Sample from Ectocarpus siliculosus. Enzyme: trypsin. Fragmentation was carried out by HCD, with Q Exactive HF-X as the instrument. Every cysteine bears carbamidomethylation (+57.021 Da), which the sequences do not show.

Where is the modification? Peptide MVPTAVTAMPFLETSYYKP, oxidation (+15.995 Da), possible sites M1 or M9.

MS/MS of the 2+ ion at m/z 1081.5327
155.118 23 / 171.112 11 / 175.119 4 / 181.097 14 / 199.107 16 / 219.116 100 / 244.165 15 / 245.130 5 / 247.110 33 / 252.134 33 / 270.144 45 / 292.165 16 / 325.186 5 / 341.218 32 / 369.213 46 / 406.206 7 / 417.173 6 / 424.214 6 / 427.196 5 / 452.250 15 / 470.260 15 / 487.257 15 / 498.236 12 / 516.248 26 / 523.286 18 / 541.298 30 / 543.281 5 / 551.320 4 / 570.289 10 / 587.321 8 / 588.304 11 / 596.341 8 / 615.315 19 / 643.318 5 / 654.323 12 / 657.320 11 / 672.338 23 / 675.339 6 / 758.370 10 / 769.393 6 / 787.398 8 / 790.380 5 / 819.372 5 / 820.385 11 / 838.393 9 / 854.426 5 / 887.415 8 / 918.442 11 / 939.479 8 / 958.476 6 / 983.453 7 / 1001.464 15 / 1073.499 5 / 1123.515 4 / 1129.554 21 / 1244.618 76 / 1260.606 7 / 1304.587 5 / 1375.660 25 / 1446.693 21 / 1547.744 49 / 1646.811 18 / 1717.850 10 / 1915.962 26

The modification is assigned to M1: M(ox)VPTAVTAMPFLETSYYKP. Agreement with b2 at 247.110, b5 at 516.248 and y13 at 1547.744 is found for M1 but not for M9.

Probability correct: 99%
Annotation: 171.112 -> int AV | 181.097 -> int PT-H2O | 199.107 -> int PT | 219.116 -> a2 | 244.165 -> y2 | 245.130 -> int PF | 247.110 -> b2 | 252.134 -> int PTA-H2O | 270.144 -> int PTA | 292.165 -> int YK | 369.213 -> int VPTA | 427.196 -> b4-H2O | 452.250 -> b5-CH4SO | 470.260 -> int PTAVT | 487.257 -> int PFLE | 498.236 -> b5-H2O | 516.248 -> b5 | 541.298 -> int PTAVTA | 551.320 -> b6-CH4SO | 570.289 -> y4 | 587.321 -> a6 | 588.304 -> int PFLET | 615.315 -> b6 | 657.320 -> y5 | 758.370 -> y6 | 769.393 -> b8-H2O | 787.398 -> b8 | 887.415 -> y7 | 918.442 -> b9 | 958.476 -> y17++ | 1129.554 -> y9-H2O | 1244.618 -> y10 | 1375.660 -> y11 | 1446.693 -> y12 | 1547.744 -> y13 | 1646.811 -> y14 | 1717.850 -> y15 | 1915.962 -> y17